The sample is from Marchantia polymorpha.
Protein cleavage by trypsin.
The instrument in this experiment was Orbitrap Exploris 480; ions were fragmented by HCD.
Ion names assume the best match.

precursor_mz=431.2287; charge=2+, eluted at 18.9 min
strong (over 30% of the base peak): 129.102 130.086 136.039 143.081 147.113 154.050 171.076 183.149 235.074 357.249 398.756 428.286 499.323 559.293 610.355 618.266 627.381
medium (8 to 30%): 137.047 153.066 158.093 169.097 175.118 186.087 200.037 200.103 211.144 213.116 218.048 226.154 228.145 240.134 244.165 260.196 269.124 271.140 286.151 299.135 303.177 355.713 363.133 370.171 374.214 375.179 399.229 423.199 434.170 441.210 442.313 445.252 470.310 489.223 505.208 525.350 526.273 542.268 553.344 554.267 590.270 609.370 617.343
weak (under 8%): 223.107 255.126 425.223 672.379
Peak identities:
147.113 → y1
260.196 → y2
357.249 → y3
428.286 → y4
499.323 → y5
627.381 → y6
235.074 → b2
363.133 → b3
434.170 → b4
505.208 → b5
129.102 → y1-18
130.086 → y1-17
610.355 → y6-17
171.076 → b2-64
299.135 → b3-64
370.171 → b4-64
441.210 → b5-64
399.229 → p-64^2
240.134 → int AAP
271.140 → int QAA
Suggested sequence: SM[Oxidation]QAAPIK (0.99)
Mods: oxidation on M2; Chemical formula: C36H64N10O12S; Measured neutral mass: 860.443 Da; Order not fixed by the main ion series: S1-M2
Likely interfering peptide: RAM[Oxidation]NEINAAQR [z=3] - y1 175.118, b2 228.145, y2 303.177, y3 374.214, b3 375.179, y4 445.252, b4 489.223, y5 559.293, b5 618.266, y6 672.379